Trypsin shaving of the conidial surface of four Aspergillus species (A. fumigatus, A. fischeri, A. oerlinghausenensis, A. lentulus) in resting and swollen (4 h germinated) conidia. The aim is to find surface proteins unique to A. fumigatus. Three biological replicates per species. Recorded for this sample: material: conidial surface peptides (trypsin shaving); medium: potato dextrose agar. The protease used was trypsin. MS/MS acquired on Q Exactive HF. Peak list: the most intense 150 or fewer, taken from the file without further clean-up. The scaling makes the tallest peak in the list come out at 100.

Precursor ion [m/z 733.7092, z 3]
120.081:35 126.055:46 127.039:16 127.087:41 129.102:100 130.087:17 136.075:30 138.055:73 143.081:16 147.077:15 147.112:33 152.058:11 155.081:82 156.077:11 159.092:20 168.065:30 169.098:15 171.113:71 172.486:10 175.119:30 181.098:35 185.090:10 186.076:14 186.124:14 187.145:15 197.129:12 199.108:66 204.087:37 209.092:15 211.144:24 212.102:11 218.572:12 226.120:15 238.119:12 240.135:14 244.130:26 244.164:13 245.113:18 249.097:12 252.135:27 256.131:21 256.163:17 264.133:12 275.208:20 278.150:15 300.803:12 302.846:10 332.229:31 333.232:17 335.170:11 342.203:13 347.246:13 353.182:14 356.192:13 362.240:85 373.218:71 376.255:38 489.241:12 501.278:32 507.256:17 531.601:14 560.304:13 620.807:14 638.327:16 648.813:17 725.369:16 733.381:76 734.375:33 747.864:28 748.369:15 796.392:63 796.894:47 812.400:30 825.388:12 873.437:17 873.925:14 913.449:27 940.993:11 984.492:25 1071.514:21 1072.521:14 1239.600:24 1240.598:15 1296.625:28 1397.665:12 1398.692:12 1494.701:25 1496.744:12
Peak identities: [(143.081, "b2"), (175.119, "y1"), (226.120, "internal GPA"), (238.119, "internal TPG-H2O"), (252.135, "internal PGP"), (256.131, "internal TPG"), (256.163, "b3"), (353.182, "internal PTPG"), (356.192, "y3-NH3"), (373.218, "y3"), (501.278, "y4"), (507.256, "internal PGPPTG"), (638.327, "y5"), (648.813, "y13²⁺"), (725.369, "y6"), (747.864, "y15²⁺"), (748.369, "y15²⁺ isotope"), (796.392, "y16²⁺"), (796.894, "y16²⁺ isotope"), (812.400, "y7"), (873.437, "y18²⁺"), (913.449, "y8"), (984.492, "y9"), (1071.514, "y10"), (1072.521, "y10 isotope"), (1239.600, "y12"), (1240.598, "y12 isotope"), (1296.625, "y13"), (1397.665, "y14"), (1494.701, "y15")]
Peptide candidates:
1. AALPTPGPPTGPASATSSHQPTR 0.99
Calculated monoisotopic mass: 2198.1080 Da; Mass error: -1.0 ppm; Intensity explained: 33%; Cleavages seen: 17 of 22; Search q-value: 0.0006; From protein: Uncharacterized protein (AFUA_6G02870, Q4WCY7); Position in protein: 127-149; Precursor neutral mass: 2198.106 Da; Residues whose order the peaks leave open: P4-T5, P6-G7, P12-A13, P21-T22